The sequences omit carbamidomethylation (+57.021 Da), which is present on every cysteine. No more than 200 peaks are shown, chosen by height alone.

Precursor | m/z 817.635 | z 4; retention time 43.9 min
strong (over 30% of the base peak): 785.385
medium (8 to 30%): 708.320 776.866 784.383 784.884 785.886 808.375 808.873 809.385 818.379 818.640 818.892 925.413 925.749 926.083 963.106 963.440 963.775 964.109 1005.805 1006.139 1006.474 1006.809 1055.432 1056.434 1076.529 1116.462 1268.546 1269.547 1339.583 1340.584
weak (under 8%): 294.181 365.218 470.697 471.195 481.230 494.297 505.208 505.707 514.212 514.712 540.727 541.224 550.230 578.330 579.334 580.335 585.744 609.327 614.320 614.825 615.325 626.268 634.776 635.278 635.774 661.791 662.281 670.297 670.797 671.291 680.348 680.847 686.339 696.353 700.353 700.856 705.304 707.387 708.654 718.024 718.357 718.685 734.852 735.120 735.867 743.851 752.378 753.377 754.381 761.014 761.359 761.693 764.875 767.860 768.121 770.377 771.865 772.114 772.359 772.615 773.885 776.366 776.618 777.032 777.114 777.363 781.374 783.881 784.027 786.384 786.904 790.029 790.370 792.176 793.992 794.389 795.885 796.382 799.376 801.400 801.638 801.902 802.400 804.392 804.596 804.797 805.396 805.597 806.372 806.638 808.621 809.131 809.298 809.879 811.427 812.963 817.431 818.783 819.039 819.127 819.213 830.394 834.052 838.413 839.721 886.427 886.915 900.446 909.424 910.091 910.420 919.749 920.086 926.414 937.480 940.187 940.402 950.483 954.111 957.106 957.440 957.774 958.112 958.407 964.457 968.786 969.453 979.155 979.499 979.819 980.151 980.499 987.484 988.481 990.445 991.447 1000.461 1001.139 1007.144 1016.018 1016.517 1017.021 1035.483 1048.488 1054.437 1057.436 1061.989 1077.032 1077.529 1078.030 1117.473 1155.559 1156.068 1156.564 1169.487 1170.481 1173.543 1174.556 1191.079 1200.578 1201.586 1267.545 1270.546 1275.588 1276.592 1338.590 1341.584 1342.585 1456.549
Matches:
1. NRDGGDGNTASAPQPKKEAAEGESFGSDLKSF - 90%
Elemental formula: C136H211N41O53; Calculated mass: 3266.5076 Da; Explained intensity: 24%; Bonds covered: 12 of 31; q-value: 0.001; Peptide ends: one end was not made by the enzyme
Peak labels: b10-H2O++ = 470.697 | b10-H2O++ isotope = 471.195 | y4 = 494.297 | b11-H2O++ = 514.212 | b11-H2O++ isotope = 514.712 | y5 = 609.327 | b14-H2O++ = 662.281 | y6 = 696.353 | y20+++ = 718.024 | y20+++ isotope = 718.357 | y20+++ 2nd isotope = 718.685 | y7 = 753.377 | y7 isotope = 754.381 | b23+++ = 761.014 | b24+++ = 790.029 | b24+++ isotope = 790.370 | y23+++ = 794.389 | y8 = 900.446 | b28+++ = 925.413 | b28+++ isotope = 925.749 | b28+++ 2nd isotope = 926.083 | b28+++ 3rd isotope = 926.414 | b10 = 958.407 | b29+++ = 963.106 | b29+++ isotope = 963.440 | b29+++ 2nd isotope = 963.775 | b29+++ 3rd isotope = 964.109 | y9 = 987.484 | y9 isotope = 988.481 | b30+++ = 1005.805 | b30+++ isotope = 1006.139 | b30+++ 2nd isotope = 1006.474 | b30+++ 3rd isotope = 1006.809 | y20++ = 1076.529 | y20++ isotope = 1077.032 | y20++ 2nd isotope = 1077.529 | y20++ 3rd isotope = 1078.030 | b12 = 1116.462 | b12 isotope = 1117.473 | y22++ = 1155.559 | y22++ isotope = 1156.068 | y22++ 2nd isotope = 1156.564 | y11 = 1173.543 | y11 isotope = 1174.556 | y23++ = 1191.079

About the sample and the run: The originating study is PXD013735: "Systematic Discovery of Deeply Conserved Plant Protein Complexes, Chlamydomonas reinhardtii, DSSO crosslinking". Organism(s): Chlamydomonas reinhardtii. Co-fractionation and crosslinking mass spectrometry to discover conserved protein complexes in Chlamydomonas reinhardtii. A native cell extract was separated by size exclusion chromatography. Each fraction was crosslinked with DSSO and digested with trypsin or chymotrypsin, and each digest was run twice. Experimental condition: run type: fraction series; strain: UTEX 90; material: whole-cell native extract; treatment: DSSO crosslinking (0.5 mM, 1 hour); extract: size exclusion chromatography fraction of native extract; fraction: SEC fraction 14. The protease used was chymotrypsin. Acquisition details: instrument Orbitrap Fusion Lumos, fragmentation CID.